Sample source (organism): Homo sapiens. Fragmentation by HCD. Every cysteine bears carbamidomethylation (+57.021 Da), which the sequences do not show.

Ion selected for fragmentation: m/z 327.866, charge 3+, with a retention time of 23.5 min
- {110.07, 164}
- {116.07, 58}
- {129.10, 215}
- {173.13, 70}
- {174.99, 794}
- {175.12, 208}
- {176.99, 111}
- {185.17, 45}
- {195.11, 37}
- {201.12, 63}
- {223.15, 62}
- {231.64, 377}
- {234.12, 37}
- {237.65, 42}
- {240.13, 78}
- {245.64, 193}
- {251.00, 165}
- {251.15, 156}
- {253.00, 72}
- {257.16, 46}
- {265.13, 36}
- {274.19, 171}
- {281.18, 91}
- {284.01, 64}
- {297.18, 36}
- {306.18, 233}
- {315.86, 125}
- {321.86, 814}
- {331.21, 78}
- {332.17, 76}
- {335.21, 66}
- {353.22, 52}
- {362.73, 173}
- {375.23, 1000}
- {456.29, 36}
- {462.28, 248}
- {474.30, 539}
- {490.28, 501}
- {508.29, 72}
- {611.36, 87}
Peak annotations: 175.12: y1+ +R, 274.19: y2+ +V, 375.23: y3+ +T, 474.30: y4+ +V, 237.65: y4++, 611.36: y5+ +H, 306.18: y5++, 362.73: y6++ +L, 508.29: b4+, 257.16: y2-NH3+, 456.29: y4-H2O+, 297.18: y5-H2O++, 240.13: b2-H2O+, 353.22: b3-H2O+, 490.28: b4-H2O+, 245.64: b4-H2O++, 321.86: precursor-H2O+++, 173.13: int. VT-CO, 201.12: int. VT, 223.15: int. LH-CO, 251.15: int. LH, 110.07: H immonium
Likeliest peptide: EKLHVTVR (secure, 99%)
Mods: none
Calculated monoisotopic mass: 980.5767 Da
Matched intensity: 64%
Bond coverage: 6 of 7
Residues whose order the peaks leave open: E1-K2